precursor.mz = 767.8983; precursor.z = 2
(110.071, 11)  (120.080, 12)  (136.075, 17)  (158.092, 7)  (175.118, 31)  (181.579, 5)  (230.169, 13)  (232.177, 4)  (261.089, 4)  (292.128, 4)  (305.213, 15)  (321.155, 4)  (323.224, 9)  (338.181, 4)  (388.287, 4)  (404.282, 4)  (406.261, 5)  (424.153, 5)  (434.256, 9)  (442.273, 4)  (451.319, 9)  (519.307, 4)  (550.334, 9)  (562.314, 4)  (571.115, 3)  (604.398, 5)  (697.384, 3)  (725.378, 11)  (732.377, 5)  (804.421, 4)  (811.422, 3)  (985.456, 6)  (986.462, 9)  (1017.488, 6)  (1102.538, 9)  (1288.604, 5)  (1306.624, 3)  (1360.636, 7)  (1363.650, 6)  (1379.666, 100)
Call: (tmtpro)-EQYMELVYR - near certain
Mods: a TMTpro tag on the N-terminus
Molecular formula: C63[13C]7H108N14[15N]2O20S
Monoisotopic mass: 1533.7822 Da
Mass error: -0.1 ppm
Source protein: DNA-directed RNA polymerase I subunit RPA1 (Polr1a, O35134)
Position in protein: 658-666
Species: Mus musculus
Order not shown by the fragments: M4-E5, L6-V7
Matched peaks:
  175.118 y1
  136.075 Imm-Y
  305.213 whole tag
  725.378 b3
  550.334 y4
  434.256 b1
  158.092 y1-NH3
  985.456 b5
  406.261 a1
  424.153 internal YME
  338.181 y2
  321.155 y2-NH3
  562.314 b2
  697.384 a3

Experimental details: Sample organism: Mus musculus. The protease used was trypsin. The mass spectrometer was Orbitrap Fusion Lumos.